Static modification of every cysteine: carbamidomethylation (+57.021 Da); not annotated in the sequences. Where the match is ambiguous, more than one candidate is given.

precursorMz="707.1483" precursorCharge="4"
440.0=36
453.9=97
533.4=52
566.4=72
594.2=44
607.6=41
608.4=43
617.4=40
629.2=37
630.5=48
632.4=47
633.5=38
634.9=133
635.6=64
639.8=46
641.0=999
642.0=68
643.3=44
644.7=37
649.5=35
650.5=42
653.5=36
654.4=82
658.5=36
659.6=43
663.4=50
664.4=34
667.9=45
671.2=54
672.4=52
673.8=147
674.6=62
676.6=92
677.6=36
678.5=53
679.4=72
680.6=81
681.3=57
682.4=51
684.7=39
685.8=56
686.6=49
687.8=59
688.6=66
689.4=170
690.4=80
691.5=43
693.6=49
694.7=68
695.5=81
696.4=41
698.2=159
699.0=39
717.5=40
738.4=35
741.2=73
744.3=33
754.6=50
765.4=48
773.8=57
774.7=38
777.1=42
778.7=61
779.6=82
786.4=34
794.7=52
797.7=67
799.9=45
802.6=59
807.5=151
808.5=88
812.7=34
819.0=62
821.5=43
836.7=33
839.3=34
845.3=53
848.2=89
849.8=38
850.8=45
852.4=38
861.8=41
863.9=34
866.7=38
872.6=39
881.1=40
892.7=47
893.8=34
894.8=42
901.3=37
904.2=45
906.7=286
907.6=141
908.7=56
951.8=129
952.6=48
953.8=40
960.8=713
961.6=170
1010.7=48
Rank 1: KPQLVIQVPQTIEAKEDTEATIVFK
Estimated confidence: 0.98
PTMs: none | Molecular formula: C128H213N31O40 | Calculated mass: 2824.5586 Da | Precursor error: +1.9 ppm | Share of listed intensity explained: 36% | Neutral mass: 2824.564 Da | Order taken from the database: K1-V5, Q7-V8, P9-Q10, T11-E13, A14-E19, A20-K25
Peak annotations: 641.0 -> y17 3+ or y11 2+, 960.8 -> y17 2+, 906.7 -> b8, 807.5 -> y7 or b7, 907.6 -> b8 isotope, 453.9 -> b8 2+, 676.6 -> y12 2+, 848.2 -> y15 2+, 566.4 -> b5, 679.4 -> b6, 678.5 -> y6

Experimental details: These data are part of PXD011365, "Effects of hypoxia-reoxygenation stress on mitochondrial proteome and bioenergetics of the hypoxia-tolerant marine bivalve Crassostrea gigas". The sample was sourced from Magallana gigas. Sample details: material: gill mitochondria; extract: phosphoprotein-enriched mitochondrial proteins. Proteins were digested with trypsin. Fragments were measured at unit resolution, so match them within 0.5 m/z.